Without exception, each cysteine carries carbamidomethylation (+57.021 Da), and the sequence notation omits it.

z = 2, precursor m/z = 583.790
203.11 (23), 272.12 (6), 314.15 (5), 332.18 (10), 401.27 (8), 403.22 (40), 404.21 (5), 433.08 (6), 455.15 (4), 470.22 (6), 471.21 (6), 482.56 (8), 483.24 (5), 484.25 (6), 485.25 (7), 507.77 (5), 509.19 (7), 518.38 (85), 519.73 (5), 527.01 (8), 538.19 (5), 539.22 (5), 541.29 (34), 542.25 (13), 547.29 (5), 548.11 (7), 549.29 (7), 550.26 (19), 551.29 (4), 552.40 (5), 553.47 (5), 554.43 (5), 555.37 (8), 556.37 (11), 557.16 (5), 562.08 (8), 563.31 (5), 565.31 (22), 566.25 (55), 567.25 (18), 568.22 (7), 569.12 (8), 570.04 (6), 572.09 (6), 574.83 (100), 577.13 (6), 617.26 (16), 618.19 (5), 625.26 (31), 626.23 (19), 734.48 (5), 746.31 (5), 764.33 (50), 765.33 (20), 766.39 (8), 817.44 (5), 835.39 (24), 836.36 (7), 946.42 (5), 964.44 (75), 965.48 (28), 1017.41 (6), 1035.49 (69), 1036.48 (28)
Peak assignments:
| m/z | ion |
|---|---|
| 203.11 | y2 +AL |
| 332.18 | y3 +E |
| 403.22 | y4 +A |
| 550.26 | y5 +F |
| 401.27 | b3 +WIT |
| 617.26 | b5 +TD |
| 764.33 | b6 +F |
| 835.39 | b7 +A |
| 964.44 | b8 +E |
| 1035.49 | b9 +A |
| 314.15 | y3-H2O |
| 484.25 | b4-H2O |
| 746.31 | b6-H2O |
| 817.44 | b7-H2O |
| 946.42 | b8-H2O |
| 1017.41 | b9-H2O |
| 272.12 | a2 |
| 574.83 | precursor-H2O++ |
| 404.21 | y4 iso1 |
| 551.29 | y5 iso1 |
| 618.19 | b5 iso1 |
| 765.33 | b6 iso1 |
| 836.36 | b7 iso1 |
| 965.48 | b8 iso1 |
| 1036.48 | b9 iso1 |
Putative peptide: WITTDFAEAL (confidence 0.99)
Theoretical neutral mass: 1165.5655 Da; Intensity explained: 55%; Taxon: Escherichia coli; Order taken from the database: W1-T3, T4-D5

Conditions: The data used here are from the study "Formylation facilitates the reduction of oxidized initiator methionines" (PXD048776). Organism: Escherichia coli. Recorded for this sample: method: C18 nanoLC, Orbitrap Fusion Lumos, positive mode, DDA CID. The digest was prepared with trypsin. MS2 fragmentation method: CID. The fragment scans are low resolution (about ±0.5 m/z).